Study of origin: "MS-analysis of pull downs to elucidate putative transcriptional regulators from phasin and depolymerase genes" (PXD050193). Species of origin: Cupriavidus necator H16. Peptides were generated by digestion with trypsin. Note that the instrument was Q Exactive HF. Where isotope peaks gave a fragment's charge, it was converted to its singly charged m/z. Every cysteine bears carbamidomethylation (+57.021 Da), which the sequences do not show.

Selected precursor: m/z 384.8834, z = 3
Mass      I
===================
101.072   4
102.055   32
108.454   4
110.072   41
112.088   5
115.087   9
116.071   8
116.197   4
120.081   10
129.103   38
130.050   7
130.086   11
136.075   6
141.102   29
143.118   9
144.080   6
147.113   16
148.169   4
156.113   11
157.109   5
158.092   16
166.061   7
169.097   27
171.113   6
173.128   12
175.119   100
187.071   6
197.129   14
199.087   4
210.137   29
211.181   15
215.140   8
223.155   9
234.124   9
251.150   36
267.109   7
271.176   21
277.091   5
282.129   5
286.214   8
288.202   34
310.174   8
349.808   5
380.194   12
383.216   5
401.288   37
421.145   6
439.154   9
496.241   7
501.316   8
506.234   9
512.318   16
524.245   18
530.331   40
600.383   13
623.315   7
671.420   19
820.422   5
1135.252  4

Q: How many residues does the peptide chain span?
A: Residues: 10.

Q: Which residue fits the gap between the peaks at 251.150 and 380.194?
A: Subtraction gives 129.044, which matches the residue mass of glutamate (E) (129.043).

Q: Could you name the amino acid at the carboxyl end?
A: Arginine, symbol R.

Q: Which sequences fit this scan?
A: LHESGVEILR [secure, 99%]

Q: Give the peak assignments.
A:
102.06  immonium E
110.07  immonium H
112.09  immonium R-NH3
157.11  y1-H2O
158.09  y1-NH3
175.12  y1
223.16  a2
251.15  b2
267.11  int HE
271.18  y2-NH3
288.20  y2
380.19  b3
401.29  y3
506.23  b5-H2O
512.32  y4-H2O
524.25  b5
530.33  y4
623.32  b6